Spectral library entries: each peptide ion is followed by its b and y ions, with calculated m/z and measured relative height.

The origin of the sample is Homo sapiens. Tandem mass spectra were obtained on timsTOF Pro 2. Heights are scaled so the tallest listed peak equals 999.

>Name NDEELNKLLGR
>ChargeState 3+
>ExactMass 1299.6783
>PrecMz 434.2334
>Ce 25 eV
#mz  Int.  assignment
232.140  999  y2
293.705  574  y5^2+
345.224  841  y3
350.727  297  y6^2+
407.269  237  y7^2+
458.309  860  y4
471.790  534  y8^2+
536.311  742  y9^2+
586.404  297  y5
593.825  594  y10^2+
700.446  287  y6
813.531  99  y7

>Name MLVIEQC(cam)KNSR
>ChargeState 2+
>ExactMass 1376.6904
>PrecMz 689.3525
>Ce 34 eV
#mz  Int.  assignment
245.132  645  b2
344.200  907  b3
376.194  815  y3
457.284  384  b4
504.289  707  y4
586.327  815  b5
664.320  553  y5
714.385  507  b6
792.378  676  y6
921.421  999  y7
1034.505  645  y8
1133.573  184  y9

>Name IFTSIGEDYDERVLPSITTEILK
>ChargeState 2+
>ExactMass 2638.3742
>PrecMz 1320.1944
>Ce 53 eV
#mz  Int.  assignment
373.281  922  y3
704.419  384  y6
863.415  384  b8
1001.588  384  y9
1141.505  999  b10

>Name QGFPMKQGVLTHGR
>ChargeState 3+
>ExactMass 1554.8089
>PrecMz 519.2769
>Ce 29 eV
#mz  Int.  assignment
232.140  505  y2
333.156  599  b3
369.199  252  y3
434.243  105  y8^2+
470.247  999  y4
498.291  315  y9^2+
563.811  347  y10^2+
583.331  768  y5
594.316  631  b11^2+
612.338  358  y11^2+
682.399  105  y6
689.344  421  b6
739.421  284  y7
867.480  652  y8
874.424  221  b8
995.574  515  y9
1126.615  105  y10

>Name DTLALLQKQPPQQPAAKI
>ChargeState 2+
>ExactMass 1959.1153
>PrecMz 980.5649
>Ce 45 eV
#mz  Int.  assignment
330.166  999  b3
499.324  824  y5
514.287  974  b5
1205.689  275  b11
1205.700  649  y11

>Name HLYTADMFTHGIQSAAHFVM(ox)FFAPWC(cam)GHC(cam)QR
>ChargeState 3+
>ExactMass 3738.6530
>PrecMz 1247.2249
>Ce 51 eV
#mz  Int.  assignment
251.150  805  b2
303.178  275  y2
414.214  836  b3
463.208  418  y3
515.261  224  b4
586.298  102  b5
657.289  102  y5
701.325  999  b6
817.319  112  y6
1014.973  347  b18^2+
1064.507  336  b19^2+
1262.067  102  y21^2+
1387.646  204  b12
1613.207  428  y27^2+

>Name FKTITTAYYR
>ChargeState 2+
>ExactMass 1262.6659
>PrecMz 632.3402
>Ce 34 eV
#mz  Int.  assignment
377.218  456  b3
572.283  543  y4
673.330  217  y5
774.378  695  y6
887.462  565  y7
988.510  999  y8

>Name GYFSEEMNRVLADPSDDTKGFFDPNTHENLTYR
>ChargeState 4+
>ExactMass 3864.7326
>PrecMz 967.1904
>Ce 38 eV
#mz  Int.  assignment
368.160  545  b3
439.230  488  y3
517.257  431  y8^2+
557.735  999  b9^2+
574.278  125  y9^2+
584.235  420  b5
622.805  988  y10^2+
827.386  250  y13^2+
932.458  272  y7
970.469  431  y16^2+
1033.506  148  y8
1078.484  465  b19^2+
1114.462  170  b9
1177.538  307  y20^2+
1270.570  114  y22^2+
1311.576  465  b23^2+

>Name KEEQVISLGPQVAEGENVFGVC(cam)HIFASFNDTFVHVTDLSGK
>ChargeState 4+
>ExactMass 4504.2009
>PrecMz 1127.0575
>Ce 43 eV
#mz  Int.  assignment
404.250  746  y4
428.730  280  y8^2+
602.322  413  y11^2+
614.314  826  b5
654.862  946  b12^2+
690.380  773  b13^2+
727.398  999  b6
814.430  160  b7
856.452  333  y8
927.515  373  b8
954.489  146  b18^2+
955.521  493  y9
984.536  373  b9
1148.047  133  y20^2+
1186.084  293  b22^2+
1197.581  493  y21^2+
1203.637  293  y11
1226.092  133  y22^2+
1299.626  799  y23^2+
1384.689  333  b25^2+
1470.703  546  y26^2+
1563.735  466  y28^2+

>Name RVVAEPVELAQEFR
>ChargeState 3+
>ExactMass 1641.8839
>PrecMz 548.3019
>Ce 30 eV
#mz  Int.  assignment
326.692  852  b6^2+
426.282  999  b4
555.325  514  b5
579.289  338  y4
650.326  676  y5
763.410  206  y6
892.452  617  y7

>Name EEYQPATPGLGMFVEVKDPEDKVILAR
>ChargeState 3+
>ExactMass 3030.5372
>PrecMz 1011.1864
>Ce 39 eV
#mz  Int.  assignment
259.092  527  b2
422.156  121  b3
520.809  637  y9^2+
550.214  494  b4
647.267  121  b5
699.488  121  y6
718.304  241  b6
819.352  648  b7
1040.610  428  y9
1107.104  999  y20^2+
1157.627  230  y21^2+
1193.146  439  y22^2+
1241.672  736  y23^2+
1283.732  121  y11
1305.702  241  y24^2+
1382.800  121  y12

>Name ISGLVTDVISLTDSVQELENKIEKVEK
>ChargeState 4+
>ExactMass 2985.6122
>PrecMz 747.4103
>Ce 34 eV
#mz  Int.  assignment
201.123  231  b2
258.145  999  b3
276.155  400  y2
371.229  284  b4
373.226  841  y6^2+
375.224  410  y3
437.274  105  y7^2+
470.297  473  b5
494.295  579  y8^2+
503.319  620  y4
571.345  484  b6
632.361  116  y5
686.372  315  b7
743.909  105  y12^2+
745.445  105  y6
785.440  568  b8
793.443  231  y13^2+
836.959  263  y14^2+
873.540  284  y7
894.473  715  y15^2+
898.524  473  b9
944.997  967  y16^2+
1001.539  116  y17^2+
1045.055  673  y18^2+
1101.597  431  y19^2+
1116.626  252  y9
1151.131  105  y20^2+
1259.168  210  y22^2+